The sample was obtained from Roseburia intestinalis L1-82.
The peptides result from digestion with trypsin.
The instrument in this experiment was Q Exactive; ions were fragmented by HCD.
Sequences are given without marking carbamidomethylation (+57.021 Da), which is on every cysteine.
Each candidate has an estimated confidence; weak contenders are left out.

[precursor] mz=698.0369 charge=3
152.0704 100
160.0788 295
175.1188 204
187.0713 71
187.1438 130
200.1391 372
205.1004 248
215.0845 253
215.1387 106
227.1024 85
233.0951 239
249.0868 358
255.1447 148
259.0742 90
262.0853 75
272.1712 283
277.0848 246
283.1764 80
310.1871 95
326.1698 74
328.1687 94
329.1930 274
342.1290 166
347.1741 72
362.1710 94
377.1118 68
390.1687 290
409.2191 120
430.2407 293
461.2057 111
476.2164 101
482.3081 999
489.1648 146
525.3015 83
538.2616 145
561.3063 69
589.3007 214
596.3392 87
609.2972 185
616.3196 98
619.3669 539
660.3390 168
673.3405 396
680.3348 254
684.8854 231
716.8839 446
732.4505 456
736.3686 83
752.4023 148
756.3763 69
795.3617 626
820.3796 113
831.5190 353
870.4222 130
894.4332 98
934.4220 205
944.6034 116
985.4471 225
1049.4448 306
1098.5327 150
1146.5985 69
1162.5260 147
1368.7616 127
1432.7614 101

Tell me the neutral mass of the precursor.
2091.089 Da, found by subtracting 1.00728 from the m/z and multiplying the difference by 3.

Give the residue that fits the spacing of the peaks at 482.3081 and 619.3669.
A difference of 137.0588 is observed; it matches histidine (H), residue mass 137.0589.

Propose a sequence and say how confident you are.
{"AKM[+15.9949]ELAPEDM[+15.9949]IVLHPLPR": "99%"}

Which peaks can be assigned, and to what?
175.1188 = y1+; 200.1391 = b2+; 255.1447 = y2-NH3+; 272.1712 = y2+; 283.1764 = b3-CH4SO+; 310.1871 = y5++; 342.1290 = internal-PED; 347.1741 = b3+; 390.1687 = internal-M[+15.9949]EL; 461.2057 = internal-M[+15.9949]ELA; 476.2164 = b4+; 482.3081 = y4+; 489.1648 = internal-PEDM[+15.9949]; 525.3015 = b5-CH4SO+; 561.3063 = a5+; 589.3007 = b5+; 596.3392 = b6-CH4SO+; 619.3669 = y5+; 660.3390 = b6+; 684.8854 = y12-CH4SO++; 716.8839 = y12++; 732.4505 = y6+; 752.4023 = y13++; 831.5190 = y7+; 944.6034 = y8+; 1368.7616 = y12-CH4SO+; 1432.7614 = y12+
Probably co-isolated: AKEM[+15.9949]IFTCDSVDAAEAYR, charge 3, m/z 698.32; its peaks: 409.2191 = y3+; 538.2616 = y4+; 609.2972 = y5+; 680.3348 = y6+; 736.3686 = b6+; 795.3617 = y7+; 894.4332 = y8+